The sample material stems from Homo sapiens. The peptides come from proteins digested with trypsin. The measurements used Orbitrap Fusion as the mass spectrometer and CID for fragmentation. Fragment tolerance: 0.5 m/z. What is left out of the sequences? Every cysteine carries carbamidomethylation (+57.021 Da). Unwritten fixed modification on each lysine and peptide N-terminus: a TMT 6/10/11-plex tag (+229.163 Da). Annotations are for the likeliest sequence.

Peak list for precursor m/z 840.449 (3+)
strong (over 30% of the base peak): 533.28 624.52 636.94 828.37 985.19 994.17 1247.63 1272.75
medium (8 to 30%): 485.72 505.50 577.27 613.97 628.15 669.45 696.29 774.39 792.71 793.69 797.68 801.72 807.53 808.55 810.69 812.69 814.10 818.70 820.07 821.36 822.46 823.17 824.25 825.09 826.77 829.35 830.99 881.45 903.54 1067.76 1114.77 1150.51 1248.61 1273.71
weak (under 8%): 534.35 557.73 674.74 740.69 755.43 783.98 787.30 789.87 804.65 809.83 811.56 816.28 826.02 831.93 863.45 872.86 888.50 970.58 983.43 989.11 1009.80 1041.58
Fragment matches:
| m/z | ion |
|---|---|
| 533.28 | y(5) |
| 534.35 | y(5) isotope |
| 624.52 | y(12)++ |
| 636.94 | b(12)++ |
| 669.45 | b(5) |
| 674.74 | y(13)++ |
| 696.29 | y(6) |
| 820.07 | b(16)++ |
| 863.45 | y(8)-H2O |
| 881.45 | y(8) |
| 903.54 | b(18)-H2O++ |
| 970.58 | b(8) |
| 985.19 | b(19)-H2O++ |
| 994.17 | b(19)++ |
| 1114.77 | b(10) |
| 1150.51 | y(11) |
| 1247.63 | y(12) |
| 1248.61 | y(12) isotope |
| 1272.75 | b(12) |
| 1273.71 | b(12) isotope |
Sequences that fit:
* ALAALSLTGSGTPPTAANYPSSSR | 0.99
PTMs: only the fixed ones | Elemental formula: C106[13C]4H180N29[15N]O37 | Matched intensity: 48% | Bonds covered: 9 of 23 | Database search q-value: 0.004 | Neutral mass: 2518.325 Da | Specificity: one end was not made by the enzyme | Order not shown by the fragments: A1-L5, S6-T8, G9-S10, P14-A16, A17-N18, P20-R24